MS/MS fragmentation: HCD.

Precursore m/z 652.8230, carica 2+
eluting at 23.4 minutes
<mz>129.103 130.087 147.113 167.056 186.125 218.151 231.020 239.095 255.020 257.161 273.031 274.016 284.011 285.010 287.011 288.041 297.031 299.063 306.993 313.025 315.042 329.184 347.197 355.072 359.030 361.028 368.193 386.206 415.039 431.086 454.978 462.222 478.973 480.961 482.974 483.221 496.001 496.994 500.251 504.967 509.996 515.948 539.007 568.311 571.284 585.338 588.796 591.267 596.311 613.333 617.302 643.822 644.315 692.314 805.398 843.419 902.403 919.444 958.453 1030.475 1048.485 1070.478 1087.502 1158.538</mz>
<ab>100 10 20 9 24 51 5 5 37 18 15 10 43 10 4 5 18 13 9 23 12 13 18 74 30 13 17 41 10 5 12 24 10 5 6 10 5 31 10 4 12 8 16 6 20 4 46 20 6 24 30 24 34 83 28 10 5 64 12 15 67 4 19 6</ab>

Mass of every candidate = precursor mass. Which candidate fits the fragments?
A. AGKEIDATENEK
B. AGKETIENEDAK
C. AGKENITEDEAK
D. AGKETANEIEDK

C (AGKENITEDEAK). Matching b and y ions: 8 for A, 12 for B, 19 for C and 8 for D.

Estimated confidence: confident, 99%
Assignments: y1-18 = 129.10 | y6 = 692.31 | y9 = 1048.49 | y8 = 919.44 | y2 = 218.15 | y10^2 = 588.80 | b4 = 386.21 | precursor-17^2 = 644.32 | y11^2 = 617.30 | y7 = 805.40 | y4 = 462.22 | precursor-18^2 = 643.82 | int GK = 186.13 | b6 = 613.33 | y5 = 591.27 | y1 = 147.11 | b10 = 1087.50 | y3 = 347.20 | b3 = 257.16 | b4-18 = 368.19 | y9-18 = 1030.48 | y3-18 = 329.18 | b9 = 958.45 | b5 = 500.25 | b8 = 843.42 | b5-17 = 483.22 | y1-17 = 130.09 | b6-17 = 596.31 | b11 = 1158.54 | a6 = 585.34 | b10-17 = 1070.48